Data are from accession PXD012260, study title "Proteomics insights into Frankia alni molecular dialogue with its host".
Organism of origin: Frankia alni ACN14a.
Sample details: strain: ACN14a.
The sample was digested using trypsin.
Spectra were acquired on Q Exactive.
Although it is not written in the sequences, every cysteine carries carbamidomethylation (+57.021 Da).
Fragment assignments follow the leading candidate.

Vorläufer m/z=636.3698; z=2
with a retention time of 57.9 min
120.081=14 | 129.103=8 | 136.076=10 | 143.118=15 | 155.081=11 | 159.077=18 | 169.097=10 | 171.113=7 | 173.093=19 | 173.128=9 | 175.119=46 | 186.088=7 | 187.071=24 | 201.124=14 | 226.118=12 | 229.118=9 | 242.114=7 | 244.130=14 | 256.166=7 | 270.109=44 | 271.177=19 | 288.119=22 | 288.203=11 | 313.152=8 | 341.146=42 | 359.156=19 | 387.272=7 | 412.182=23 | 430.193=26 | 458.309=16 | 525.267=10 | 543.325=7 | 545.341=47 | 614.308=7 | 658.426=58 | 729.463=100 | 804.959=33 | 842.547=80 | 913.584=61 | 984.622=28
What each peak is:
| m/z | ion |
|---|---|
| 175.119 | y1 |
| 288.203 | y2 |
| 387.272 | y3 |
| 458.309 | y4 |
| 545.341 | y5 |
| 658.426 | y6 |
| 729.463 | y7 |
| 842.547 | y8 |
| 913.584 | y9 |
| 984.622 | y10 |
| 187.071 | b2 |
| 288.119 | b3 |
| 359.156 | b4 |
| 430.193 | b5 |
| 271.177 | y2-NH3 |
| 270.109 | b3-H2O |
| 341.146 | b4-H2O |
| 412.182 | b5-H2O |
| 525.267 | b6-H2O |
| 159.077 | a2 |
| 143.118 | internal AV-CO |
| 155.081 | internal AT-H2O |
| 171.113 | internal AV |
| 173.093 | internal AT |
| 173.128 | internal LS-CO |
| 201.124 | internal LS |
| 226.118 | internal ATA-H2O |
| 244.130 | internal ATA |
| 256.166 | internal AAL |
Candidates, best first:
1. DATAALALSAVLR (near certain)
Mods: none
Error: +0.4 ppm
Matched intensity: 87%
Bond coverage: 11 of 12
From protein: Glycosyl transferase (FRAAL1237, Q0RRC2)
Residues: 397-409
Protein's organism: Frankia alni
Precursor neutral mass: 1270.725 Da